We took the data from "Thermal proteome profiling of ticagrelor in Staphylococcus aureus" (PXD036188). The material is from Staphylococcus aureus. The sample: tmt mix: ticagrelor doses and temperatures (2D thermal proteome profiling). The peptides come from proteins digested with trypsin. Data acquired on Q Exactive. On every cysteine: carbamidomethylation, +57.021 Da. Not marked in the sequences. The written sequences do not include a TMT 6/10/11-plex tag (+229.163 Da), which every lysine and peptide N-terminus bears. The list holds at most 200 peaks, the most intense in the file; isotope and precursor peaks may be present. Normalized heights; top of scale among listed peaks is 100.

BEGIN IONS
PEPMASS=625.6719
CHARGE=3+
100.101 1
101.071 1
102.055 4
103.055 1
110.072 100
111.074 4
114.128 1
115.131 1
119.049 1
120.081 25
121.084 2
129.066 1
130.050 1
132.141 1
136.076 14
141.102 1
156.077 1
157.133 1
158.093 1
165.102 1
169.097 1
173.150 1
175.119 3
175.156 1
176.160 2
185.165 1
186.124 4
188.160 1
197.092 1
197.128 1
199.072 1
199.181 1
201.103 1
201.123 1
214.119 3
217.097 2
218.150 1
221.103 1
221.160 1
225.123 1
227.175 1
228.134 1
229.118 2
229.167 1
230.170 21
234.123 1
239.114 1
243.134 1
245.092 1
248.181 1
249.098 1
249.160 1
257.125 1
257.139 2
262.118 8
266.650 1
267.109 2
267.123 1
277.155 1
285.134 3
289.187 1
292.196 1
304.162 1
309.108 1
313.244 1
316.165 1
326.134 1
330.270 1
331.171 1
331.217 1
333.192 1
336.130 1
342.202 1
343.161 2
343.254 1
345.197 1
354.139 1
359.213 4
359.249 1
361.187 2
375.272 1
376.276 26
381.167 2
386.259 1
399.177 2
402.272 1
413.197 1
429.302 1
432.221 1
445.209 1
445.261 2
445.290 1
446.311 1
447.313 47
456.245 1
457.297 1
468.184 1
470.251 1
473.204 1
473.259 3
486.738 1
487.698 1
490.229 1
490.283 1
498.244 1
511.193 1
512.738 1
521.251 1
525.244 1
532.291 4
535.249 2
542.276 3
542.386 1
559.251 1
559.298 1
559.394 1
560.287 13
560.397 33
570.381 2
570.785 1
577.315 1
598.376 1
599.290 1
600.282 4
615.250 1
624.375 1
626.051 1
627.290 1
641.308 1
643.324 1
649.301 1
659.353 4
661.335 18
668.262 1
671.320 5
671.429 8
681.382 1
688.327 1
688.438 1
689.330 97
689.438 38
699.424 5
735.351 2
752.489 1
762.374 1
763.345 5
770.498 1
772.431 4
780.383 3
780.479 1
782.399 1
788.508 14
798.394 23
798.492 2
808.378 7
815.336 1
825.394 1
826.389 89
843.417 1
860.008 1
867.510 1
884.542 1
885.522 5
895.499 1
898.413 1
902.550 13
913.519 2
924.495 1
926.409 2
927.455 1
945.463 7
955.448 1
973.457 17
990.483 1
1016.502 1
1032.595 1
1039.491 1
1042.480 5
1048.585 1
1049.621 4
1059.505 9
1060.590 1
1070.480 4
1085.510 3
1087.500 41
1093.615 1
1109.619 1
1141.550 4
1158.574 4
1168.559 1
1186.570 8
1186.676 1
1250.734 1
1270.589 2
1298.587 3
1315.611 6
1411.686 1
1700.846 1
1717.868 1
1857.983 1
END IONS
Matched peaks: 102.055 immonium E | 110.072 immonium H | 111.074 immonium H isotope | 120.081 immonium F | 121.084 immonium F isotope | 186.124 NV-CO internal | 201.123 VE-CO internal | 214.119 NV internal | 225.123 EI-H2O internal | 229.118 VE internal | 230.170 intact tag | 234.123 FN-CO internal | 239.114 EH-CO internal | 243.134 EI internal | 249.098 EH-H2O internal | 257.139 HF-CO internal | 262.118 FN internal | 267.109 EH internal | 285.134 HF internal | 331.217 a1 | 336.130 SEH-H2O internal | 342.202 VEI internal | 343.161 NVE internal | 354.139 SEH internal | 359.213 b1 | 359.249 y1-NH3 | 361.187 FNV internal | 376.276 y1 | 399.177 HFN internal | 429.302 y2-H2O | 445.261 a2 | 447.313 y2 | 456.245 NVEI internal | 468.184 NSEH internal | 473.259 b2 | 490.229 FNVE internal | 498.244 HFNV internal | 532.291 a3 | 535.249 b7-H2O^2+ | 542.276 b3-H2O | 542.386 y3-H2O | 560.287 b3 | 560.397 y3 | 649.301 b9-H2O^2+ | 661.335 a4 | 671.320 b4-H2O | 671.429 y4-H2O | 689.330 b4 | 689.438 y4 | 770.498 y5-H2O | 788.508 y5 | 798.394 a5 | 808.378 b5-H2O | 826.389 b5 | 884.542 y6-H2O | 885.522 y6-NH3 | 902.550 y6 | 945.463 a6 | 955.448 b6-H2O | 973.457 b6 | 1032.595 y7-NH3 | 1049.621 y7 | 1059.505 a7 | 1070.480 b7-NH3 | 1087.500 b7 | 1158.574 a8 | 1168.559 b8-H2O | 1186.570 b8 | 1186.676 y8 | 1298.587 b9-NH3 | 1315.611 b9
Candidate: ENSEHFNVEIAK, very high, 99%
Modified residues: only the fixed ones | Elemental formula: C77[13C]8H133N19[15N]2O26 | Monoisotopic mass: 1873.9940 Da | Explained intensity: 85% | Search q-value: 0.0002 | Protein: DNA-directed RNA polymerase subunit epsilon (rpoY, Q931U1) | Protein positions: 61-72 | Observed mass: 1873.994 Da | Stretches of unproven order: none